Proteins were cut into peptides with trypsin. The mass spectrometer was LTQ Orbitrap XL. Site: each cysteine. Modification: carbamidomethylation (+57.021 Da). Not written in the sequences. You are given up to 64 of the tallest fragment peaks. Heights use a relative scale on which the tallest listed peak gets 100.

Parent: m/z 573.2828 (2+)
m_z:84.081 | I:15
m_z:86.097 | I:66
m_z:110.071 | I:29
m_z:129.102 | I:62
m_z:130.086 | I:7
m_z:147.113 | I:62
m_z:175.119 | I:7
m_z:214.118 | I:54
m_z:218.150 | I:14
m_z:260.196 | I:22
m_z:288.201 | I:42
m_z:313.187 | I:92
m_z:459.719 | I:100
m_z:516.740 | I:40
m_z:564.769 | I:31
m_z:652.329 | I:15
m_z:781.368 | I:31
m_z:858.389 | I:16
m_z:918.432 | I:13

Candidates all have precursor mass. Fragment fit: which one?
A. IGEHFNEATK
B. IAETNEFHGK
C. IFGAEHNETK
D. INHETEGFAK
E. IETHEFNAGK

Option D, INHETEGFAK. The b and y ions that match come to 2 for A, 2 for B, 2 for C, 7 for D and 2 for E.

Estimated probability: 99%
Peak labels: 84.081: imm. K-NH3; 86.097: imm. L/I; 110.071: imm. H; 129.102: y1-H2O; 130.086: y1-NH3; 147.113: y1; 218.150: y2; 459.719: y8++; 516.740: y9++; 564.769: parent-NH3++; 652.329: y6; 781.368: y7; 918.432: y8